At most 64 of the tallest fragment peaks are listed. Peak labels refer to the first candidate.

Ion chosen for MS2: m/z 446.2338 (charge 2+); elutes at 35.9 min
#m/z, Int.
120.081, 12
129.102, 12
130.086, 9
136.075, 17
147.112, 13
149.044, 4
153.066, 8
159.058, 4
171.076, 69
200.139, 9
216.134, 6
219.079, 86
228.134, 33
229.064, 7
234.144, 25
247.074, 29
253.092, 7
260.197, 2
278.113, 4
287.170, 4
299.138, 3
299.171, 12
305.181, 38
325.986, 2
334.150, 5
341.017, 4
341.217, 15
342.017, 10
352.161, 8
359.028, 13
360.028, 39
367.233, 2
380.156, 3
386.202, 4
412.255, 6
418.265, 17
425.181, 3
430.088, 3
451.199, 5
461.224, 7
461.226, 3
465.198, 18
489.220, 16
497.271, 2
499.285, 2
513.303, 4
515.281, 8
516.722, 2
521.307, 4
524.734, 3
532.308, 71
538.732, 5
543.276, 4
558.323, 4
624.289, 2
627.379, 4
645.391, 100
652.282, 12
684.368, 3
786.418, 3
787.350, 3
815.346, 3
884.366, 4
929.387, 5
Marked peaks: 147.112: y(1) +K; 234.144: y(2) +S; 305.181: y(3) +A; 418.265: y(4) +I; 532.308: y(5) +N; 645.391: y(6) +I; 247.074: b(2) +DM; 129.102: y(1)-H2O; 130.086: y(1)-NH3; 216.134: y(2)-H2O; 287.170: y(3)-H2O; 515.281: y(5)-NH3; 627.379: y(6)-H2O; 229.064: b(2)-H2O; 219.079: a(2); 200.139: int. IN-CO; 228.134: int. IN; 299.171: int. NIA; 341.217: int. INI; 386.202: int. NIAS; 412.255: int. INIA
Plausible peptides:
#1 DMINIASK	secure
Chemical formula: C37H66N10O13S | Calculated monoisotopic mass: 890.4532 Da | Error: -0.1 ppm | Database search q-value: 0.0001 | Source protein: Pyruvate carboxylase (pycA, A0A0H3JRU9) | Protein positions: 556-563 | Precursor neutral mass: 890.453 Da | Order taken from the database: D1-M2

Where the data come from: Taxonomy: Staphylococcus aureus. Sample conditions: extract: insoluble protein fraction, trypsin digest. Proteins were cut into peptides with trypsin. The measurements were made on Q Exactive.